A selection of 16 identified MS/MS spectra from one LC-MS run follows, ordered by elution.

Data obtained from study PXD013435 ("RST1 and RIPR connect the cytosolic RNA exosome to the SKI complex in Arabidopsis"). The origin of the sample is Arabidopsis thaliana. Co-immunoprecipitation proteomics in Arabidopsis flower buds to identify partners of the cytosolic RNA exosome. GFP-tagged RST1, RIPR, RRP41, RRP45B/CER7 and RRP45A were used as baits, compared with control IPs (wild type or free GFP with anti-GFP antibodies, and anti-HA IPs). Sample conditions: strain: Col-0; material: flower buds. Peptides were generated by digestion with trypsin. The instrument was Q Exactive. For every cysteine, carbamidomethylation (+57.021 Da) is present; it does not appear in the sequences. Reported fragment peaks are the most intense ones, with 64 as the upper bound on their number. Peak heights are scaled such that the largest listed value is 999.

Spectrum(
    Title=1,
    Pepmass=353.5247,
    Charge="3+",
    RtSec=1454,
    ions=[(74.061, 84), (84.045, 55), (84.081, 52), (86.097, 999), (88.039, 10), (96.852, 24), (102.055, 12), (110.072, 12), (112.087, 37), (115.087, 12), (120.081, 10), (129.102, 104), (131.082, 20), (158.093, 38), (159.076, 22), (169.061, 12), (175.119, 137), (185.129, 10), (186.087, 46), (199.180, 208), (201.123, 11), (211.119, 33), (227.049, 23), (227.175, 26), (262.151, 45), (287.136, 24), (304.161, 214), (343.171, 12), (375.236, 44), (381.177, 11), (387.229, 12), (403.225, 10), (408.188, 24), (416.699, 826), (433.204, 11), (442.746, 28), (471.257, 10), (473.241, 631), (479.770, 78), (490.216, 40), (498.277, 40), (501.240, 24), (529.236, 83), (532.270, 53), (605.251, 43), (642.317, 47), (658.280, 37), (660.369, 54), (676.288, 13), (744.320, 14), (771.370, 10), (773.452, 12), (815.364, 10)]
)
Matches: {"LIARDGEER": "confident"}
Explained peaks: y1 = 175.119, y2 = 304.161, y3 = 433.204, y5 = 605.251, y6²⁺ = 381.177, y7²⁺ = 416.699, y8²⁺ = 473.241, b2 = 227.175, y1-NH3 = 158.093, y2-NH3 = 287.136, y6-NH3 = 744.320, y7-NH3 = 815.364, y7-NH3²⁺ = 408.188, a2 = 199.180, IA internal = 185.129, ARD internal = 343.171, imm E-H2O = 84.045, imm L/I = 86.097, imm D = 88.039, imm E = 102.055, imm R-NH3 = 112.087

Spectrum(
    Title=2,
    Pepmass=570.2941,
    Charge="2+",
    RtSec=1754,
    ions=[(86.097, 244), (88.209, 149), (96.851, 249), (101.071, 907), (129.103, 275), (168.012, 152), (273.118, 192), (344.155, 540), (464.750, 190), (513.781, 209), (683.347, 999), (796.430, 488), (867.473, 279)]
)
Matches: {"GSQAILGDGHGK": "probable"}
Explained peaks: y7 = 683.347, y8 = 796.430, y9 = 867.473, b3 = 273.118, b4 = 344.155, y1-H2O = 129.103, imm L/I = 86.097, imm Q = 101.071

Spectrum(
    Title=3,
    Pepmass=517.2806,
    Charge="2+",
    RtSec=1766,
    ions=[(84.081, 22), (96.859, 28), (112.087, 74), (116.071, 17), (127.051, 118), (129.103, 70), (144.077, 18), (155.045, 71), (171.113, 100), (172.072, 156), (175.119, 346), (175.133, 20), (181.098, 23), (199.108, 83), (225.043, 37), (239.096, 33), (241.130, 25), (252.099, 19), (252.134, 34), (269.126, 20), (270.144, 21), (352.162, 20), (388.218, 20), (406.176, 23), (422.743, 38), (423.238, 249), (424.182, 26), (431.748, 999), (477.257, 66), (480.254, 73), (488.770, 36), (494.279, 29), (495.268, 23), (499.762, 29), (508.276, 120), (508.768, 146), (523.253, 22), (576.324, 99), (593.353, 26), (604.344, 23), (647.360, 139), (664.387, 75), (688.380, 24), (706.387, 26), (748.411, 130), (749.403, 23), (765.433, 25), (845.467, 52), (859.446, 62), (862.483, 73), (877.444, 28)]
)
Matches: {"GNPTAVYRR": "confident"}
Explained peaks: y1 = 175.119, y3 = 494.279, y4 = 593.353, y5 = 664.387, y6 = 765.433, y7 = 862.483, y7²⁺ = 431.748, y8²⁺ = 488.770, b2 = 172.072, b3 = 269.126, b8 = 859.446, y3-NH3 = 477.257, y4-NH3 = 576.324, y5-NH3 = 647.360, y6-NH3 = 748.411, y7-NH3 = 845.467, y7-H2O²⁺ = 422.743, y7-NH3²⁺ = 423.238, y8-NH3²⁺ = 480.254, b2-NH3 = 155.045, b3-NH3 = 252.099, b4-H2O = 352.162, b5-NH3 = 424.182, b6-NH3 = 523.253, a2 = 144.077, a3 = 241.130, precursor-H2O²⁺ = 508.276, precursor-NH3²⁺ = 508.768, AV internal = 171.113, PT-H2O internal = 181.098, PT internal = 199.108, PTA-H2O internal = 252.134, PTA internal = 270.144, PTAVYR internal = 688.380, imm R-NH3 = 112.087

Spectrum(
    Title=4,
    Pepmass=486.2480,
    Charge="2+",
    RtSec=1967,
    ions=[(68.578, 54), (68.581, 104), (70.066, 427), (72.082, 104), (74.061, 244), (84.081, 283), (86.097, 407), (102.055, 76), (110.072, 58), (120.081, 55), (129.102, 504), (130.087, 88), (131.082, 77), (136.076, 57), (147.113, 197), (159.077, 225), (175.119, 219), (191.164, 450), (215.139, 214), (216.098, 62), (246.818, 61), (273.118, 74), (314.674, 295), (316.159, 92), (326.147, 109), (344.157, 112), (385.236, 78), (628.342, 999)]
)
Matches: {"TGGGAPGGIER": "confident"}
Explained peaks: y1 = 175.119, y6 = 628.342, y6²⁺ = 314.674, b2 = 159.077, b3 = 216.098, b4 = 273.118, b5 = 344.157, b5-H2O = 326.147, a1 = 74.061, a2 = 131.082, a5 = 316.159, imm P = 70.066, imm L/I = 86.097, imm E = 102.055

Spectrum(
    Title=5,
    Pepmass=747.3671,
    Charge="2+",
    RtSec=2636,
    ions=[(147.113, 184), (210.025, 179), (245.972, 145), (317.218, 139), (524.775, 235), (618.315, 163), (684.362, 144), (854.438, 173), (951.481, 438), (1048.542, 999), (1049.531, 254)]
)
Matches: {"STEQPPHVEGDAVK": "probable"}
Explained peaks: y1 = 147.113, y3 = 317.218, y6 = 618.315, y8 = 854.438, y9 = 951.481, y10 = 1048.542, y10²⁺ = 524.775

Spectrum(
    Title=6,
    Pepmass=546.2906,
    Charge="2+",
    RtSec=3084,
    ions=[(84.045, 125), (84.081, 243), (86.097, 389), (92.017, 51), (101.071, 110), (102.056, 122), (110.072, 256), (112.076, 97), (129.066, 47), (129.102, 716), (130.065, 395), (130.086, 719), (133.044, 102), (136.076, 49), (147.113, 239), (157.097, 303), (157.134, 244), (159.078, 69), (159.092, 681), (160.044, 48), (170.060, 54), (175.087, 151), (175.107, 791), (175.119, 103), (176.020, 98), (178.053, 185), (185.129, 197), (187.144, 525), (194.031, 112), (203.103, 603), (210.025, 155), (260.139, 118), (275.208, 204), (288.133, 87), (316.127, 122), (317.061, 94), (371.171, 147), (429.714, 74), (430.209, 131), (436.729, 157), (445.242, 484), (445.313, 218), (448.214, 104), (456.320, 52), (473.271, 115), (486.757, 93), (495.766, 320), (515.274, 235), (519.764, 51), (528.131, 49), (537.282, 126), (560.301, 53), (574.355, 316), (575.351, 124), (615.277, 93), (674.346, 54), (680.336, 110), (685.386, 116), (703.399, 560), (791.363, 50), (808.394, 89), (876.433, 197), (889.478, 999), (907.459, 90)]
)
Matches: {"TTWEEGLKK": "confident"}
Explained peaks: y1 = 147.113, y2 = 275.208, y4 = 445.313, y5 = 574.355, y6 = 703.399, y7 = 889.478, y7²⁺ = 445.242, y8²⁺ = 495.766, b2 = 203.103, y1-H2O = 129.102, y1-NH3 = 130.086, y6-H2O = 685.386, y7-NH3²⁺ = 436.729, y8-H2O²⁺ = 486.757, b3-H2O = 371.171, a2 = 175.107, precursor-H2O²⁺ = 537.282, TW-CO internal = 260.139, TW internal = 288.133, WE internal = 316.127, imm E-H2O = 84.045, imm K-NH3 = 84.081, imm L/I = 86.097, imm E = 102.056, imm W = 159.092

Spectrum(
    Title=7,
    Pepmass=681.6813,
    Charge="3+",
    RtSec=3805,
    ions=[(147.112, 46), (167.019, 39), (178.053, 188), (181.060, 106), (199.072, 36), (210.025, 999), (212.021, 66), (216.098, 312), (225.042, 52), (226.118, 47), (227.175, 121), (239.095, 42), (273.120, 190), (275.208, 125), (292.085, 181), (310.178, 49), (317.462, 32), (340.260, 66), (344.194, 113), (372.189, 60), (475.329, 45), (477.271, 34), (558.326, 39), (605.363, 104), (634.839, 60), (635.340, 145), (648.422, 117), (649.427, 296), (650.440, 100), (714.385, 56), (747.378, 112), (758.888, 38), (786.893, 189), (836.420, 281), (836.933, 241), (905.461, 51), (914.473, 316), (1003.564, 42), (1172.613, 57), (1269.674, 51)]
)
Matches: {"SQGVVGSQQHDNVGLFDKK": "probable"}
Explained peaks: y1 = 147.112, y2 = 275.208, y10 = 1172.613, y14²⁺ = 786.893, y15²⁺ = 836.420, y17²⁺ = 914.473, b2 = 216.098, b3 = 273.120, b4 = 372.189, y17-H2O²⁺ = 905.461, b2-NH3 = 199.072, a4 = 344.194

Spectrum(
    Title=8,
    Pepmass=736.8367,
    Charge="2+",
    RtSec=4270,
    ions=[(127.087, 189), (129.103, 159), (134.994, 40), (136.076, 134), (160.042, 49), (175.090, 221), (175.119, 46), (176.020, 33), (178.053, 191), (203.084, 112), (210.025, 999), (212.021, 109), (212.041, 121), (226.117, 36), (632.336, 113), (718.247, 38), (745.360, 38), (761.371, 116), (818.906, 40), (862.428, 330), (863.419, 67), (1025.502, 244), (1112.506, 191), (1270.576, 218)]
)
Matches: {"AMGTSYTETELNR": "confident"}
Explained peaks: y1 = 175.119, y5 = 632.336, y6 = 761.371, y7 = 862.428, y8 = 1025.502, y9 = 1112.506, y11 = 1270.576, b2 = 203.084, a2 = 175.090, imm Y = 136.076

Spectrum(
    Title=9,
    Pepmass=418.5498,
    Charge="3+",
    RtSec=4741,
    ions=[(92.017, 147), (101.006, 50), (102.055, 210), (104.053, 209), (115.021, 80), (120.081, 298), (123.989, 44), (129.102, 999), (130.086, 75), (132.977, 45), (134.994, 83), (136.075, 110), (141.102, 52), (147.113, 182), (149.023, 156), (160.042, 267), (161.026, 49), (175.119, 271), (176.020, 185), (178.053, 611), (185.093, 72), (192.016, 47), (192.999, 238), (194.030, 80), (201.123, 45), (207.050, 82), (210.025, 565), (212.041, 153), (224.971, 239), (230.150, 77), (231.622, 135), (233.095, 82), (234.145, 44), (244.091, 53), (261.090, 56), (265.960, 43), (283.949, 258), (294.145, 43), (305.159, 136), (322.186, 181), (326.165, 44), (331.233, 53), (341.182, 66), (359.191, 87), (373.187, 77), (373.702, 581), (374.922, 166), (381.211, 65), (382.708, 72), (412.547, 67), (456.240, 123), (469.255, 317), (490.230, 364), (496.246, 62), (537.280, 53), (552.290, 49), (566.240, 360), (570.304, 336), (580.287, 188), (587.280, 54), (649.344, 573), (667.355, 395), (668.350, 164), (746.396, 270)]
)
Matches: {"TKEMPPTFFR": "confident"}
Explained peaks: y1 = 175.119, y2 = 322.186, y3 = 469.255, y4 = 570.304, y5 = 667.355, y6²⁺ = 382.708, b2 = 230.150, b3 = 359.191, b4 = 490.230, b5 = 587.280, b5²⁺ = 294.145, y2-NH3 = 305.159, y4-H2O = 552.290, y5-H2O = 649.344, y6-H2O = 746.396, y6-H2O²⁺ = 373.702, b3-H2O = 341.182, precursor-H2O³⁺ = 412.547, imm E = 102.055, imm M = 104.053, imm F = 120.081

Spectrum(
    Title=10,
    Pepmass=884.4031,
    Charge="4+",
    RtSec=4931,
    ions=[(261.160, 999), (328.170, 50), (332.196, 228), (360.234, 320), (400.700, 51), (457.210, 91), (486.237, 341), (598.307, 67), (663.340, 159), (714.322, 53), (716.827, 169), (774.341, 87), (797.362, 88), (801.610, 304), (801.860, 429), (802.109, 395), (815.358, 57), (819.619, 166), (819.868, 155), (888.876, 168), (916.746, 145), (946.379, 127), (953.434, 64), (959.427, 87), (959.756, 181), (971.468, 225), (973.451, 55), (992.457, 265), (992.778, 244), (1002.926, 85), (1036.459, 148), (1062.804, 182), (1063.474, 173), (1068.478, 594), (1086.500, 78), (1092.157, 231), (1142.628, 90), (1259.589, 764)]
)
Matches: {"FLAPMVEEQTQQKIDNDDSSTADGNHTSDKGR": "probable"}
Explained peaks: y3 = 360.234, y6 = 663.340, y7²⁺ = 400.700, y9 = 971.468, y9²⁺ = 486.237, y10 = 1086.500, y14²⁺ = 716.827, y15²⁺ = 774.341, y17²⁺ = 888.876, y18²⁺ = 946.379, y19²⁺ = 1002.926, y26³⁺ = 959.427, y27³⁺ = 992.457, y29³⁺ = 1068.478, y29⁴⁺ = 801.610, y30³⁺ = 1092.157, b2 = 261.160, b3 = 332.196, PMV internal = 328.170, PMVE internal = 457.210, y29⁴⁺ iso1 = 801.860, y29⁴⁺ iso2 = 802.109, y26³⁺ iso1 = 959.756

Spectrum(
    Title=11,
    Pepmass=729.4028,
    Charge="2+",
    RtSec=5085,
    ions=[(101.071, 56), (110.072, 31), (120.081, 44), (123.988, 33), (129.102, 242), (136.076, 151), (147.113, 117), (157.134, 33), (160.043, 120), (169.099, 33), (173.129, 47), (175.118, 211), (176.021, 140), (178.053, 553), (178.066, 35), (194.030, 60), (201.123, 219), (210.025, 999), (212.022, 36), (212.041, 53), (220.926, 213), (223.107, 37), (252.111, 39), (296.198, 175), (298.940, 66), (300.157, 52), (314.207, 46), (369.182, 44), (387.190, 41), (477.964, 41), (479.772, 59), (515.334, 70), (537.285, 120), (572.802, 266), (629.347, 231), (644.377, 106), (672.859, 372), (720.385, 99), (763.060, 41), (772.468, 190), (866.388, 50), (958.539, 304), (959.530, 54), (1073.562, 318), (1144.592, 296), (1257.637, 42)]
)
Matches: {"LSLADGEKENLIR": "confident"}
Explained peaks: y1 = 175.118, y4 = 515.334, y5 = 644.377, y6 = 772.468, y8 = 958.539, y8²⁺ = 479.772, y9 = 1073.562, y9²⁺ = 537.285, y10 = 1144.592, y10²⁺ = 572.802, y11²⁺ = 629.347, y12²⁺ = 672.859, b2 = 201.123, b3 = 314.207, b3-H2O = 296.198, a2 = 173.129, precursor-H2O²⁺ = 720.385, LAD internal = 300.157, EKE internal = 387.190

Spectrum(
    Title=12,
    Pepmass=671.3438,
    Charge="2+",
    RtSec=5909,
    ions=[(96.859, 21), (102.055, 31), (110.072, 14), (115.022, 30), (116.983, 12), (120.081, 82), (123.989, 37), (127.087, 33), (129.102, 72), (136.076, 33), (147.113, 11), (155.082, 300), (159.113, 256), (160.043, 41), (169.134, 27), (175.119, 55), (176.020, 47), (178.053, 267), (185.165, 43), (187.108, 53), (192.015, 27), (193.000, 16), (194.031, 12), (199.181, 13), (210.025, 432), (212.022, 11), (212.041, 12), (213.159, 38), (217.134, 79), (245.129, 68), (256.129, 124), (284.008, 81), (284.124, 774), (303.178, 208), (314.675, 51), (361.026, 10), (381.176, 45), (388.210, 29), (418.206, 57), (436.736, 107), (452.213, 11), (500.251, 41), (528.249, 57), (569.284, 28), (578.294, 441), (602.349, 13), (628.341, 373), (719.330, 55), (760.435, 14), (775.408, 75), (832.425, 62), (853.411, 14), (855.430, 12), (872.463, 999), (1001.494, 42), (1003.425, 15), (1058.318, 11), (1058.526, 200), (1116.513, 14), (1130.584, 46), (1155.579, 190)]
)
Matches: {"SVPGEPFPLDGAR": "confident"}
Explained peaks: y1 = 175.119, y3 = 303.178, y4 = 418.206, y6 = 628.341, y6²⁺ = 314.675, y7 = 775.408, y7²⁺ = 388.210, y8 = 872.463, y8²⁺ = 436.736, y10 = 1058.526, y11 = 1155.579, y11²⁺ = 578.294, b2 = 187.108, y8-NH3 = 855.430, y11-H2O²⁺ = 569.284, b5-H2O = 452.213, a2 = 159.113, PG-CO internal = 127.087, PG internal = 155.082, PF-CO internal = 217.134, PF internal = 245.129, PGE internal = 284.124, PGEP internal = 381.176, PGEPF internal = 528.249, imm E = 102.055, imm F = 120.081

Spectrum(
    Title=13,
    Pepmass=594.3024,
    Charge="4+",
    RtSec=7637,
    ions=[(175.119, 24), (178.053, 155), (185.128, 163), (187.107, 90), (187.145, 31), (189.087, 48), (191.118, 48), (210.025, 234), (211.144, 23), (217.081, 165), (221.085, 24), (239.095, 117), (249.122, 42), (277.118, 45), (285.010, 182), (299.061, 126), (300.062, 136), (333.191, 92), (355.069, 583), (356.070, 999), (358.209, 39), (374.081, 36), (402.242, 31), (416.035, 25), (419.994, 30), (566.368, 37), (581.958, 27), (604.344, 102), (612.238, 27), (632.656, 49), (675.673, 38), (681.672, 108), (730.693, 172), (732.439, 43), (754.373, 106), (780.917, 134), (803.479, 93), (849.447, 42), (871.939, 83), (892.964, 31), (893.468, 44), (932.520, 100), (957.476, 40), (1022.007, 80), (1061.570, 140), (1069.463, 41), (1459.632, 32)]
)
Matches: {"LAFEESHGVETLEEAKSALWK": "confident"}
Explained peaks: y2 = 333.191, y5 = 604.344, y6 = 732.439, y7 = 803.479, y7²⁺ = 402.242, y8 = 932.520, y9 = 1061.570, y14²⁺ = 780.917, y15²⁺ = 849.447, y16²⁺ = 892.964, y17²⁺ = 957.476, y18²⁺ = 1022.007, y18³⁺ = 681.672, y19³⁺ = 730.693, y20³⁺ = 754.373, b2 = 185.128, y6-NH3²⁺ = 358.209, y16²⁺ iso1 = 893.468

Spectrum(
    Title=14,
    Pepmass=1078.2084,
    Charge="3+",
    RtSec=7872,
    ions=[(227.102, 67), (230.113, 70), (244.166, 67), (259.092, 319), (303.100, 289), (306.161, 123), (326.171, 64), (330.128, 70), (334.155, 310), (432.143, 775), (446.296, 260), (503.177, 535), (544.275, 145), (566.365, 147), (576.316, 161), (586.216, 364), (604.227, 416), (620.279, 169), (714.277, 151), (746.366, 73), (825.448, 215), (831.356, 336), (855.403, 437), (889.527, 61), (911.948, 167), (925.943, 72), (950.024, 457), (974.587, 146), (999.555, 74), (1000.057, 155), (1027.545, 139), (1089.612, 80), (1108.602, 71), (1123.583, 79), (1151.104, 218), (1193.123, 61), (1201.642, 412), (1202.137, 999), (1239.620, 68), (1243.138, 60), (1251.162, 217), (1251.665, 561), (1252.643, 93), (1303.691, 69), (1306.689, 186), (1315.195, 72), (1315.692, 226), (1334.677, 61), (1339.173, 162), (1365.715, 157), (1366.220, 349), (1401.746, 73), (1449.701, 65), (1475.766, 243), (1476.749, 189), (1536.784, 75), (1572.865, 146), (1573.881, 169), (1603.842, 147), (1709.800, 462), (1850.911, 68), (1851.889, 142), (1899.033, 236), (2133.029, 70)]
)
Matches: {"[Acetyl]-MEEATQVTSSEVPVVKGDVDDLKTADISVK": "confident"}
Explained peaks: y4 = 446.296, y9 = 974.587, y10 = 1089.612, y12 = 1303.691, y14 = 1475.766, y15 = 1603.842, y18 = 1899.033, y18²⁺ = 950.024, y19²⁺ = 999.555, y22²⁺ = 1151.104, y23²⁺ = 1201.642, y24²⁺ = 1251.162, y25²⁺ = 1315.195, y26²⁺ = 1365.715, b2 = 303.100, b3 = 432.143, b4 = 503.177, b5 = 604.227, b7 = 831.356, y23-NH3²⁺ = 1193.123, y25-NH3²⁺ = 1306.689, b5-H2O = 586.216, b6-H2O = 714.277, TQ internal = 230.113, EE internal = 259.092, EVP internal = 326.171, EEA internal = 330.128, y19²⁺ iso1 = 1000.057, y23²⁺ iso1 = 1202.137, y24²⁺ iso1 = 1251.665, y26²⁺ iso1 = 1366.220

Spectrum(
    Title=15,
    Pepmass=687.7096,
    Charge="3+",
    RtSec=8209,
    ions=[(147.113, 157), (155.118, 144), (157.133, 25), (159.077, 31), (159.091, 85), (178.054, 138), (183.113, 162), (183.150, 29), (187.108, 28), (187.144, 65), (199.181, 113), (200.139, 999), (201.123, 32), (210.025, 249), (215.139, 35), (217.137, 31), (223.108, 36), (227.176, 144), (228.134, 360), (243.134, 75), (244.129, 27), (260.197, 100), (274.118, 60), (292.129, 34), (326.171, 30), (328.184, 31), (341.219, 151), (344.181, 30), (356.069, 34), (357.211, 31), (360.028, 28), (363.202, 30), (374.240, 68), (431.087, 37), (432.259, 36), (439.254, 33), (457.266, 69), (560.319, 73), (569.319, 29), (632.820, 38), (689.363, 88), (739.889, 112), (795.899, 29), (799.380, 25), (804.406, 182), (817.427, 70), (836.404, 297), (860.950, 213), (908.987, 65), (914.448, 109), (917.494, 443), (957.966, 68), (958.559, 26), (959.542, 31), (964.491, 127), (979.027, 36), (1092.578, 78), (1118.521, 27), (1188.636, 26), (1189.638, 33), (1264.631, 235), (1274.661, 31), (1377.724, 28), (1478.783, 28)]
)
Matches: {"NILLETIGDKFEQWNLK": "probable"}
Explained peaks: y1 = 147.113, y2 = 260.197, y3 = 374.240, y4 = 560.319, y6 = 817.427, y7 = 964.491, y8 = 1092.578, y10 = 1264.631, y10²⁺ = 632.820, y11 = 1377.724, y11²⁺ = 689.363, y12 = 1478.783, y12²⁺ = 739.889, y13²⁺ = 804.406, y14²⁺ = 860.950, y15²⁺ = 917.494, b2 = 228.134, b3 = 341.219, y3-NH3 = 357.211, y13-NH3²⁺ = 795.899, y15-NH3²⁺ = 908.987, a2 = 200.139, TI-CO internal = 187.144, IL-CO internal = 199.181, TI internal = 215.139, IL internal = 227.176, LE internal = 243.134, DK internal = 244.129, LET-H2O internal = 326.171, LET internal = 344.181, LLET internal = 457.266, imm W = 159.091

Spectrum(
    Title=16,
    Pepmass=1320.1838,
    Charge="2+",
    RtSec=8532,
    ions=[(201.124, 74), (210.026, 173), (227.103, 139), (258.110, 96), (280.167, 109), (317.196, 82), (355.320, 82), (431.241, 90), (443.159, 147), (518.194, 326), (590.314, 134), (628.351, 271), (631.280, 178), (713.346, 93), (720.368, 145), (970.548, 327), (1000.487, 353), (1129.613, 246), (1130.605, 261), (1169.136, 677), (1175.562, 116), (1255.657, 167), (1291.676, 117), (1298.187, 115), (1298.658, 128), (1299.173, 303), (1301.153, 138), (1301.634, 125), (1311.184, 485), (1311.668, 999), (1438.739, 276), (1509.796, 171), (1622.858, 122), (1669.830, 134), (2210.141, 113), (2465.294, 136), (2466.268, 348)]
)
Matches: {"[Acetyl]-MESAGIQQLLAAEREAQQIVNAAR": "probable"}
Explained peaks: y3 = 317.196, y4 = 431.241, y9 = 970.548, y22²⁺ = 1169.136, b5 = 518.194, b6 = 631.280, b9 = 1000.487, b12 = 1255.657, b15 = 1669.830, b23 = 2465.294, y13-NH3 = 1438.739, y14-NH3 = 1509.796, y15-NH3 = 1622.858, b4-H2O = 443.159, precursor-H2O²⁺ = 1311.184, precursor-NH3²⁺ = 1311.668